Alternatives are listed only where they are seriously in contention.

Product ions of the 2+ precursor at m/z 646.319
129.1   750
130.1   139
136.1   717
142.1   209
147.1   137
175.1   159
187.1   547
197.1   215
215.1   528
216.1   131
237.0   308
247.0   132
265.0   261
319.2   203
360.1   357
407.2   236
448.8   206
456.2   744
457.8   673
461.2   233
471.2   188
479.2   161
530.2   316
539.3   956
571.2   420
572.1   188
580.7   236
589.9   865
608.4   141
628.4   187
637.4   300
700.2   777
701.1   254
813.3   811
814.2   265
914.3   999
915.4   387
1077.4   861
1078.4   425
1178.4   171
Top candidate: ITYTLEDHSGR
Confidence in the match: 99%
Calculated monoisotopic mass: 1290.6204 Da | Intensity explained: 82% | Bond coverage: 9 of 10 | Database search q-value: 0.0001 | Precursor neutral mass: 1290.623 Da
Marked peaks:
- y1, 175.1
- y3, 319.2
- y4, 456.2
- y5, 571.2
- y6, 700.2
- y7, 813.3
- y7(2+), 407.2
- y8, 914.3
- y8(2+), 457.8
- y9, 1077.4
- y9(2+), 539.3
- y10, 1178.4
- y10(2+), 589.9
- b2, 215.1
- b4, 479.2
- y8-18(2+), 448.8
- y10-18(2+), 580.7
- b2-18, 197.1
- b3-18, 360.1
- b4-18, 461.2
- a2, 187.1
- precursor-18(2+), 637.4
- immonium Y, 136.1
- y5 isotope, 572.1
- y6 isotope, 701.1
- y7 isotope, 814.2
- y8 isotope, 915.4
- y9 isotope, 1078.4

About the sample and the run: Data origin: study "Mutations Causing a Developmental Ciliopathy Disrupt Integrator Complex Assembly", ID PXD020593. Species in the dataset: Drosophila melanogaster and Homo sapiens. Sample conditions: strain: S2. Proteins were subjected to digestion with trypsin. The measurements were made on Orbitrap Fusion. MS2 resolution: low (0.5 m/z tolerance).